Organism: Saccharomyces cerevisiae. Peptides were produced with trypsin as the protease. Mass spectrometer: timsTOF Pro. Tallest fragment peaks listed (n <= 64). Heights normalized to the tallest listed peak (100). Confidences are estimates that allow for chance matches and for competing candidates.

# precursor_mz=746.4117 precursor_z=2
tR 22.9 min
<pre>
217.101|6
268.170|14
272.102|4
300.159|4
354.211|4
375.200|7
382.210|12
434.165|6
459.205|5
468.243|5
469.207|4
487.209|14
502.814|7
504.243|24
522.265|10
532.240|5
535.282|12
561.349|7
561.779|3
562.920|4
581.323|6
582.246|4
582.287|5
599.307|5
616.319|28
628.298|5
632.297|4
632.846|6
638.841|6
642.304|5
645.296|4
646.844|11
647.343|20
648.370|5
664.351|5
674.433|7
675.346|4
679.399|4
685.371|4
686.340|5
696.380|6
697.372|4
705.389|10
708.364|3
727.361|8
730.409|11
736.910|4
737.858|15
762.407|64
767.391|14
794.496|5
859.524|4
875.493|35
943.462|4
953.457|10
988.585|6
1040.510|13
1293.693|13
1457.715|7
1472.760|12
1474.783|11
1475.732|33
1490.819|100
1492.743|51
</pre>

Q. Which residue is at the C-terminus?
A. Arginine, i.e. R.

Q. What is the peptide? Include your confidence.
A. LNFELLGGITGTTR, very high, 99%

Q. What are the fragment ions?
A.
ion	m/z
b3	375.200
b4	504.243
y5	535.282
y12^2+	632.846
y6	648.370
y7	705.389
b6	730.409
y8	762.407
y9	875.493
y10	988.585

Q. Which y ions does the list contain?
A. y5, y6, y7, y8, y9, y10 and y12.

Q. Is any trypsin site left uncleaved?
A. No missed sites.

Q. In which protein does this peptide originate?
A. Oxysterol-binding protein homolog 2 (OSH2, Q12451), residues 350 to 363.

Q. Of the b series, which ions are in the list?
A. b3, b4 and b6.